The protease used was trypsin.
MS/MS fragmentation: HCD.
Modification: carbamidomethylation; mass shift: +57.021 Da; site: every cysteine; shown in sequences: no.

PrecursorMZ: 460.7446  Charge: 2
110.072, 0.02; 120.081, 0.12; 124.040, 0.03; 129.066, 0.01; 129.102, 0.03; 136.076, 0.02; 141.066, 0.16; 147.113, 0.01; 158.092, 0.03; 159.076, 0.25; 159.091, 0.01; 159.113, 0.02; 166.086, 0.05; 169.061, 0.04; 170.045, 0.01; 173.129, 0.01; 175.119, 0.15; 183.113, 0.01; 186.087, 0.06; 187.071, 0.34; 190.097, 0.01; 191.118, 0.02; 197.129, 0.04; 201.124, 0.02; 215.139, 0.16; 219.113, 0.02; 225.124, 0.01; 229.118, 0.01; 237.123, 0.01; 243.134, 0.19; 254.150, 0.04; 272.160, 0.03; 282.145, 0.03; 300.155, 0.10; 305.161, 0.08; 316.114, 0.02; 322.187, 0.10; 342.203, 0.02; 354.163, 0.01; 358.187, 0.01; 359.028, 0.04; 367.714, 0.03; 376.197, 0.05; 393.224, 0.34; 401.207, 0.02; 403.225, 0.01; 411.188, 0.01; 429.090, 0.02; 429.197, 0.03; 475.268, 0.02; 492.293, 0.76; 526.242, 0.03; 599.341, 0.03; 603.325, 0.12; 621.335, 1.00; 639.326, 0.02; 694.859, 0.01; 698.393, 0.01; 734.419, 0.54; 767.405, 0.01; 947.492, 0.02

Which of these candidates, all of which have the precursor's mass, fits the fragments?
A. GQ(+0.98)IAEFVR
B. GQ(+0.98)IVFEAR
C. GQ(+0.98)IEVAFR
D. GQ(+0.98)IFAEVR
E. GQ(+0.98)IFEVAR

Option: C; peptide: GQ(+0.98)IEVAFR. Ion matches (b and y): 6 for A, 6 for B, 10 for C, 7 for D and 6 for E.

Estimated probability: 99%
Explained peaks: 175.119 (y1), 322.187 (y2), 393.224 (y3), 492.293 (y4), 621.335 (y5), 734.419 (y6), 367.714 (y6^2), 187.071 (b2), 300.155 (b3), 429.197 (b4), 158.092 (y1-NH3), 305.161 (y2-NH3), 376.197 (y3-NH3), 475.268 (y4-NH3), 603.325 (y5-H2O), 169.061 (b2-H2O), 170.045 (b2-NH3), 282.145 (b3-H2O), 411.188 (b4-H2O), 159.076 (a2), 272.160 (a3), 191.118 (int. AF-CO), 201.124 (int. EV-CO), 215.139 (int. Q(+0.98)I-CO), 219.113 (int. AF), 229.118 (int. EV), 243.134 (int. Q(+0.98)I), 342.203 (int. IEV), 120.081 (imm(F))